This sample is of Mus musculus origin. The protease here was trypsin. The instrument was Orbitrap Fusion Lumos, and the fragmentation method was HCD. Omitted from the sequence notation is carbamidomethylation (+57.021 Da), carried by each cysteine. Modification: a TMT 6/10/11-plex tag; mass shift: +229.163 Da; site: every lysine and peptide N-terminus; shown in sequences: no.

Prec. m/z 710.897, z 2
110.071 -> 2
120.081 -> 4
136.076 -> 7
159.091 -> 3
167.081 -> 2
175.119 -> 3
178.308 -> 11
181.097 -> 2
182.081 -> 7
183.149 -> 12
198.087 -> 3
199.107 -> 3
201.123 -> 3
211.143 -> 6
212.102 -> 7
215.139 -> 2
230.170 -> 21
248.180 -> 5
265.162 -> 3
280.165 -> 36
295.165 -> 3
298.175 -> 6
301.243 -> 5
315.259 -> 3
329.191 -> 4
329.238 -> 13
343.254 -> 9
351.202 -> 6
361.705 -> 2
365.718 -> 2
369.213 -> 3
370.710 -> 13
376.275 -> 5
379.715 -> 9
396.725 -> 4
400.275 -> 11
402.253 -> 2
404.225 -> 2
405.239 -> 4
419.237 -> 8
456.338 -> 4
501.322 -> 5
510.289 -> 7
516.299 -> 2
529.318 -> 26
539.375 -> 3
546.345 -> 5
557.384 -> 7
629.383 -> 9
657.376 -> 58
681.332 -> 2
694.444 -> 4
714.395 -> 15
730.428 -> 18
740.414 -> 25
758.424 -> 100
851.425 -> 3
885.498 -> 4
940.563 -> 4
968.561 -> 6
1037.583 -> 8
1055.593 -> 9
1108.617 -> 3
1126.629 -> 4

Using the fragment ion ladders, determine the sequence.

Neutral precursor mass: 1419.779 Da, from m/z 710.897 at charge 2+.

The b-ion series, read from the N-terminus, with a start of 1.007 (one proton):
b1 329.238: +328.231 = V with the terminal +229.16
b2 400.275: +71.037 = A
b3 529.318: +129.043 = E
b4 657.376: +128.058 = Q
b5 758.424: +101.048 = T
b7 968.561: +210.137 = possibly L/I + P
b8 1055.593: +87.032 = S
b9 1126.629: +71.036 = A
Difference between MH+ less water and the last b ion: 276.15 = possibly L/I + Y

Partial sequence: VAEQT<210.137>SA<276.15>.

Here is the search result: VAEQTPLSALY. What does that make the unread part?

PL accounts for the 210.137 gap (calc. 210.137).
LY accounts for the 276.15 gap (calc. 276.147).
The peptide's calculated mass is 1419.781 Da.

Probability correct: 99%
Assignments:
  136.076 imm Y
  181.097 TP-H2O internal
  182.081 y1
  183.149 PL-CO internal
  199.107 TP internal
  201.123 LS internal
  211.143 PL internal
  230.170 intact tag
  280.165 PLS-H2O internal
  295.165 y2
  298.175 PLS internal
  301.243 a1
  329.238 b1
  369.213 PLSA internal
  400.275 b2
  501.322 a3
  529.318 b3
  629.383 a4
  657.376 b4
  730.428 a5
  740.414 b5-H2O
  758.424 b5
  940.563 a7
  968.561 b7
  1037.583 b8-H2O
  1055.593 b8
  1108.617 b9-H2O
  1126.629 b9